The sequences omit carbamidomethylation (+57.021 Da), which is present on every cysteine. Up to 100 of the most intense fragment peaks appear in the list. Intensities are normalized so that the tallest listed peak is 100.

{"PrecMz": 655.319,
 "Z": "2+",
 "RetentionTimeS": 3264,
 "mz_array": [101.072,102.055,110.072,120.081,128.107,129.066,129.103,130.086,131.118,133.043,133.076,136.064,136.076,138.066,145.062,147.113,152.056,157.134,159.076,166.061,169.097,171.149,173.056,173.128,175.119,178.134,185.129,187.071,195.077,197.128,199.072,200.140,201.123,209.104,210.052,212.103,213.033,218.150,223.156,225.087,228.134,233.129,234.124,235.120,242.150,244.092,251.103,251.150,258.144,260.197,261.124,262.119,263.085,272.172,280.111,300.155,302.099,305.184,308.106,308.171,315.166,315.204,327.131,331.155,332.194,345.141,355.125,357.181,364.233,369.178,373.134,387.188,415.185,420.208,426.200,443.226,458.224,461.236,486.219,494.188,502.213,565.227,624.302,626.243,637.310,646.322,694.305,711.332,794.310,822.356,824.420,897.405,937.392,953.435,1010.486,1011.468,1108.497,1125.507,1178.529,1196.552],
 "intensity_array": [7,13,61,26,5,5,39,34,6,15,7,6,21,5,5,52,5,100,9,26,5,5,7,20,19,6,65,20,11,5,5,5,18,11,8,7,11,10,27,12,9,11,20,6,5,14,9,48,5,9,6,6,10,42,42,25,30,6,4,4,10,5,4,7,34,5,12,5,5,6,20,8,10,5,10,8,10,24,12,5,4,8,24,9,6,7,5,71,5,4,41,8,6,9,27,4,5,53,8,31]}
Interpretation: IADGEISYENAK (99%)
PTMs: none; Molecular formula: C56H88N14O22; Monoisotopic mass: 1308.6198 Da; Matched intensity: 56%; Bond coverage: 11 of 11; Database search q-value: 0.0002; Observed mass: 1308.623 Da
Explained peaks: 102.055 immonium E, 129.103 y1-H2O, 130.086 y1-NH3, 136.076 immonium Y, 145.062 internal-DG-CO, 147.113 y1, 157.134 a2, 159.076 internal-AD-CO, 173.056 internal-DG, 185.129 b2, 187.071 internal-AD, 200.140 y2-H2O, 201.123 y2-NH3, 218.150 y2, 244.092 internal-EN, 251.103 internal-SY, 300.155 b3, 302.099 internal-DGE, 315.166 y3-NH3, 332.194 y3, 357.181 b4, 373.134 internal-ADGE, 387.188 internal-GEIS, 415.185 internal-DGEI, 443.226 y4-H2O, 458.224 a5, 461.236 y4, 486.219 b5, 494.188 internal-SYEN, 624.302 y5, 694.305 y6-NH3, 711.332 y6, 824.420 y7, 1010.486 y9, 1125.507 y10, 1178.529 y11-H2O, 1196.552 y11

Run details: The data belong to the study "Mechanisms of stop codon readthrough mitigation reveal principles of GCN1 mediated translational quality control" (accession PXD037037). Organisms in this study: Caenorhabditis elegans and Homo sapiens. The proteins underwent trypsin digestion. Acquisition details: instrument Q Exactive HF, fragmentation HCD.